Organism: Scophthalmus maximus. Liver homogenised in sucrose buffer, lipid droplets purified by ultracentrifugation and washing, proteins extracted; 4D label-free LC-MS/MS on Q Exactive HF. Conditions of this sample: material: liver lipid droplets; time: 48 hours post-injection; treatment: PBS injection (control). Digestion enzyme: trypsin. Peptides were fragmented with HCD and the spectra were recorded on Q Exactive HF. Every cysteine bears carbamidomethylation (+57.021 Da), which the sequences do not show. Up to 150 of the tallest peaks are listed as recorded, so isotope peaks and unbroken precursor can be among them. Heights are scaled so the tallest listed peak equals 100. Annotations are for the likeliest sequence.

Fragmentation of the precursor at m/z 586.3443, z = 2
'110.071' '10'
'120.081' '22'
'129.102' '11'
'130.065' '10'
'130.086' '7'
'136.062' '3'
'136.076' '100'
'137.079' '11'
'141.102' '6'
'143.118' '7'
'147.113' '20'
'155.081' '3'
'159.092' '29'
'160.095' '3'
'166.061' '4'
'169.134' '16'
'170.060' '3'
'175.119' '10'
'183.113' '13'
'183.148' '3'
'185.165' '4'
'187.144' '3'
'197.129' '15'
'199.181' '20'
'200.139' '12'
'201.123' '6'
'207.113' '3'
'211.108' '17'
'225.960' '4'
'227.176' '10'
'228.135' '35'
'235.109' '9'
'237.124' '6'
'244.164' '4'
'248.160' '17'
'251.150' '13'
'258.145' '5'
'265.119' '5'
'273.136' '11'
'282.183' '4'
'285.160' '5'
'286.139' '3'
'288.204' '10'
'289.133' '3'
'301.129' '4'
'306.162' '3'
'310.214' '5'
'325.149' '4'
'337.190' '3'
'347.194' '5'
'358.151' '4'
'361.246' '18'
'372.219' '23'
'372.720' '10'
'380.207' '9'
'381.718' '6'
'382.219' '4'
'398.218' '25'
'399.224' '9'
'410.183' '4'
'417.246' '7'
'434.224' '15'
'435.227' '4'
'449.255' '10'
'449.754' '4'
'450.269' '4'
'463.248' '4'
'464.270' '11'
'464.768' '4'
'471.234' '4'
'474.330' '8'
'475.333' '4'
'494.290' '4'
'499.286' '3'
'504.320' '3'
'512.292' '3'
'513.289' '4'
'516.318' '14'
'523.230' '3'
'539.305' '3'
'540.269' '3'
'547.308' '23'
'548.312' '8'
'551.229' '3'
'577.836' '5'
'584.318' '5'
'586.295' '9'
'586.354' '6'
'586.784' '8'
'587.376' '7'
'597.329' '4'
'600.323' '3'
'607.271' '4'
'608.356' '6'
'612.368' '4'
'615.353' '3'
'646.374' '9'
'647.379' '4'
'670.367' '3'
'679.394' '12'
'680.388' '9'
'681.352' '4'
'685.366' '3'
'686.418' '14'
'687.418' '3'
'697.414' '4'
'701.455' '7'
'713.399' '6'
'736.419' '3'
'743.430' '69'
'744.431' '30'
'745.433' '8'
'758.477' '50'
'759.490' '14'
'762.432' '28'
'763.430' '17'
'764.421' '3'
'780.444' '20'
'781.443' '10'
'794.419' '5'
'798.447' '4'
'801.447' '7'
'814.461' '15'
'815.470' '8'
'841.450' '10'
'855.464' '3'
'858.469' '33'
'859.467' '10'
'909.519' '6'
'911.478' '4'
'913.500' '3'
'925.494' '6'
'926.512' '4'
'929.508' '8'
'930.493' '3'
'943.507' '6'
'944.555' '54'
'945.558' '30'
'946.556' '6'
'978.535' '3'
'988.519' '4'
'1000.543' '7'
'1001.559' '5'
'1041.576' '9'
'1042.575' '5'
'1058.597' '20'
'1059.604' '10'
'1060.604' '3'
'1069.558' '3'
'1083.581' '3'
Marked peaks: y1 +K (147.113) | y2 +T (248.160) | y3 +I (361.246) | y4 +I (474.330) | y6 +NL (701.455) | y7 +G (758.477) | y8 +W (944.555) | y9 +N (1058.597) | b2 +IN (228.135) | b4 +WG (471.234) | y1-H2O (129.102) | y1-NH3 (130.086) | y8-NH3 2+ (464.270) | y9-NH3 (1041.576) | b2-NH3 (211.108) | b7-NH3 (794.419) | a2 (200.139) | precursor-NH3 2+ (577.836) | internal NWG (358.151) | immonium W (159.092) | immonium W isotope (160.095) | y8-NH3 2+ isotope (464.768) | y4 isotope (475.333) | y8 isotope (945.558) | y8 2nd isotope (946.556) | y9-NH3 isotope (1042.575) | y9 isotope (1059.604) | y9 2nd isotope (1060.604)
Best match: INWGNLIITK
Match confidence: almost certain, 99%
Modified residues: none
Chemical formula: C55H90N14O14
Calculated monoisotopic mass: 1170.6761 Da
Mass error: -1.7 ppm
Explained intensity: 27%
Cleavages seen: 8 of 9
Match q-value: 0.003